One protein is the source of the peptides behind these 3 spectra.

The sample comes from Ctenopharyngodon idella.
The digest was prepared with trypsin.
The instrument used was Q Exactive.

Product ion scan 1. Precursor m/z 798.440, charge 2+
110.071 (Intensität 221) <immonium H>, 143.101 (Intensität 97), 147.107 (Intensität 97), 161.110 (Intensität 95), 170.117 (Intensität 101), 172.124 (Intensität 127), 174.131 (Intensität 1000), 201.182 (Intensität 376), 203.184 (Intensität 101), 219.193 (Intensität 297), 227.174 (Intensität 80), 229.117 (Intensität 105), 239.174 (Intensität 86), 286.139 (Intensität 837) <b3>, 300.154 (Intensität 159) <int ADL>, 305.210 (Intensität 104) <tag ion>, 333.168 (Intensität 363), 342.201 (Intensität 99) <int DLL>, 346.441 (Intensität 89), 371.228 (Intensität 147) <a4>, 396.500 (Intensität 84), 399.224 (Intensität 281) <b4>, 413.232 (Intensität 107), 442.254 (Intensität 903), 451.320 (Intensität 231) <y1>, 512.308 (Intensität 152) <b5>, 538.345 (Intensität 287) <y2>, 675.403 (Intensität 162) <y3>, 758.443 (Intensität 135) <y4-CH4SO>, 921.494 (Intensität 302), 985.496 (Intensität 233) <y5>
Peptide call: VADLLVYM(ox)HSK(itraq8) [99%]

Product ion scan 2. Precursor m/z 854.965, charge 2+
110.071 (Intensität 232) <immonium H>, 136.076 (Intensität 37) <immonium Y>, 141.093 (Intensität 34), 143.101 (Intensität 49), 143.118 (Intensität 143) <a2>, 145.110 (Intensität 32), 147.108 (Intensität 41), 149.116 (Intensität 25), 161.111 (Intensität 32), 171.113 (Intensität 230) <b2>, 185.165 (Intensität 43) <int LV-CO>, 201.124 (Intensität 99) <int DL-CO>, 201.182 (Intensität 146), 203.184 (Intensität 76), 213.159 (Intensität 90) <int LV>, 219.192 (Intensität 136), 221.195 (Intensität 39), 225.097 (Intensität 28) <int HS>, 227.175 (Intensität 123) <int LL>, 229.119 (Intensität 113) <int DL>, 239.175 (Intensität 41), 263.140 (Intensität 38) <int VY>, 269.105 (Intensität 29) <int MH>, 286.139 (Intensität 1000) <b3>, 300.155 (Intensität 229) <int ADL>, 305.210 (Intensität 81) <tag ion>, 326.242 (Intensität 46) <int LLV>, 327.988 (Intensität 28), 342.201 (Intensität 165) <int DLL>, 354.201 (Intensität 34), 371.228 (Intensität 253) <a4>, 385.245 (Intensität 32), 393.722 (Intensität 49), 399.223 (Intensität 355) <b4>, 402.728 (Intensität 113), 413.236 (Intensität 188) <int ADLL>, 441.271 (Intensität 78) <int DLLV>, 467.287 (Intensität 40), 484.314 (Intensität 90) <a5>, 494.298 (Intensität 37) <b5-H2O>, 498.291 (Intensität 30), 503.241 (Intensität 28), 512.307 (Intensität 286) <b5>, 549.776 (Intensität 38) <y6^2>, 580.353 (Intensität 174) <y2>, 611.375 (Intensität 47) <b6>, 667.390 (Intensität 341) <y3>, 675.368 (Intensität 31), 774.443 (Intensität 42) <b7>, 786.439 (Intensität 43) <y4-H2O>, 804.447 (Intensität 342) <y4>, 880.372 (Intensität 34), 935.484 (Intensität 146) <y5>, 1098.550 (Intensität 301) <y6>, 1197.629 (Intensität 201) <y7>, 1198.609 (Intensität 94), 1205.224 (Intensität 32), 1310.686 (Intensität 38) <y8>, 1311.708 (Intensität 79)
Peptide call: VADLLVYMHSK(itraq8)E [99%]

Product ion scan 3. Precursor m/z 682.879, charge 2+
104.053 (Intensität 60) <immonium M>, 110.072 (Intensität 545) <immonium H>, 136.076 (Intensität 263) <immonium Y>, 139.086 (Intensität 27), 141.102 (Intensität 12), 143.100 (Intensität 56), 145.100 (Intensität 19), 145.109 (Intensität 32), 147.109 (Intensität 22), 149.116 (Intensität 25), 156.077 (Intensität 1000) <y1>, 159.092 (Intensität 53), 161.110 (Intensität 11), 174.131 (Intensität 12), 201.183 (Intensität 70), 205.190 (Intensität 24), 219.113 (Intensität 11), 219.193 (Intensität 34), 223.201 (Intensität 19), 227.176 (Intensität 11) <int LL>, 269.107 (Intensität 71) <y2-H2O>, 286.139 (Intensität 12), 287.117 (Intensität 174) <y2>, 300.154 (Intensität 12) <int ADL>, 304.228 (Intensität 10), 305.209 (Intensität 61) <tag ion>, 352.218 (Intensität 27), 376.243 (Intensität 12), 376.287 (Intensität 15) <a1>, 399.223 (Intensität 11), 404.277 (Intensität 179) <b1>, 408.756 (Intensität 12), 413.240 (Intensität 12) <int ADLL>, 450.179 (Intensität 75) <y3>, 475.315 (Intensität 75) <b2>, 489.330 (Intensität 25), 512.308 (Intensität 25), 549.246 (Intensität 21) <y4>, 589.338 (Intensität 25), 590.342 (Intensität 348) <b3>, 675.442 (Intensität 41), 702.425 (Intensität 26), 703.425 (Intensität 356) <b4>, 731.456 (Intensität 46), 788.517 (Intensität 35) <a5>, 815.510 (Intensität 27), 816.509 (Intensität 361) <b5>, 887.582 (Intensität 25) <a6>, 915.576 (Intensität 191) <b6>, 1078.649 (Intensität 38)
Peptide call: (itraq8)-VADLLVYMH [99%]

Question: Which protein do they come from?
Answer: glyceraldehyde-3-phosphate dehydrogenase (phosphorylating) (Q8AY85).

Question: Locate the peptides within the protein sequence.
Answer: VADLLVYMH (193-201), VADLLVYMHSK (193-203), VADLLVYMHSKE (193-204).

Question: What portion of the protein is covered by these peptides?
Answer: The peptides include 12 of the 204 residues of the protein (6%).